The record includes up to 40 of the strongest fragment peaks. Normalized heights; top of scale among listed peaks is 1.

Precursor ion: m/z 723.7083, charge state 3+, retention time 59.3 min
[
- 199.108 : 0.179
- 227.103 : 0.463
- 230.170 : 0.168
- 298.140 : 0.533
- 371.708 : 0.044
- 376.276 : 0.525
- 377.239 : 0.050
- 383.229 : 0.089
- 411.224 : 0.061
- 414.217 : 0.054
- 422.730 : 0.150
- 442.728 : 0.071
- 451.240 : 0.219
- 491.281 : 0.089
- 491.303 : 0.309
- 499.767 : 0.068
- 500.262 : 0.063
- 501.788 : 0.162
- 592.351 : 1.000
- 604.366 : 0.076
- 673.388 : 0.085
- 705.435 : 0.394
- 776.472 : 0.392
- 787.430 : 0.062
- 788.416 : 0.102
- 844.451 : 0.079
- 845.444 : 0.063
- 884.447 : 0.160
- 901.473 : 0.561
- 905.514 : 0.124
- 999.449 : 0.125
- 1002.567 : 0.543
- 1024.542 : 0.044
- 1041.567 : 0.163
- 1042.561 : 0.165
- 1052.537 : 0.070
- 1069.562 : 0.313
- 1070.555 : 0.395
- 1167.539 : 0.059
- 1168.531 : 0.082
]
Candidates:
1. [TMT6plex]-FNIS[Phospho]NGGPAPEAITDK[TMT6plex]	confident, 99%
PTMs: a TMT 6/10/11-plex tag on the N-terminus, phosphorylation on S4 and a TMT 6/10/11-plex tag on K16 | Calculated monoisotopic mass: 2168.0920 Da | Share of listed intensity explained: 76% | Cleavages seen: 11 of 15 | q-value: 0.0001 | Precursor neutral mass: 2168.103 Da | Order not shown by the fragments: S4-G7, P8-A9
Interpreted peaks:
[
- 199.108 : 0.179 <int. PE-CO>
- 227.103 : 0.463 <int. PE>
- 230.170 : 0.168 <cleaved tag>
- 298.140 : 0.533 <int. APE>
- 371.708 : 0.044 <?>
- 376.276 : 0.525 <y1>
- 377.239 : 0.050 <b1>
- 383.229 : 0.089 <?>
- 411.224 : 0.061 <int. PEAI>
- 414.217 : 0.054 <?>
- 422.730 : 0.150 <?>
- 442.728 : 0.071 <?>
- 451.240 : 0.219 <?>
- 491.281 : 0.089 <b2>
- 491.303 : 0.309 <y2>
- 499.767 : 0.068 <?>
- 500.262 : 0.063 <?>
- 501.788 : 0.162 <y7++>
- 592.351 : 1.000 <y3>
- 604.366 : 0.076 <b3>
- 673.388 : 0.085 <b4-H3PO4>
- 705.435 : 0.394 <y4>
- 776.472 : 0.392 <y5>
- 787.430 : 0.062 <b5-H3PO4>
- 788.416 : 0.102 <?>
- 844.451 : 0.079 <b6-H3PO4>
- 845.444 : 0.063 <?>
- 884.447 : 0.160 <?>
- 901.473 : 0.561 <b7-H3PO4>
- 905.514 : 0.124 <y6>
- 999.449 : 0.125 <b7>
- 1002.567 : 0.543 <y7>
- 1024.542 : 0.044 <?>
- 1041.567 : 0.163 <?>
- 1042.561 : 0.165 <?>
- 1052.537 : 0.070 <?>
- 1069.562 : 0.313 <b9-H3PO4>
- 1070.555 : 0.395 <?>
- 1167.539 : 0.059 <b9>
- 1168.531 : 0.082 <?>
]

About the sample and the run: Species sampled: Mus musculus. Experimental condition: strain: C57BL/6J; material: quadriceps muscle; extract: TiO2 phosphopeptide enrichment (acetyl-lysine flow-through); sex: male; mixed groups: young, aged, aged + Corylin, pooled reference. Proteins were cut into peptides with trypsin. Instrument for these spectra: Orbitrap Fusion Lumos.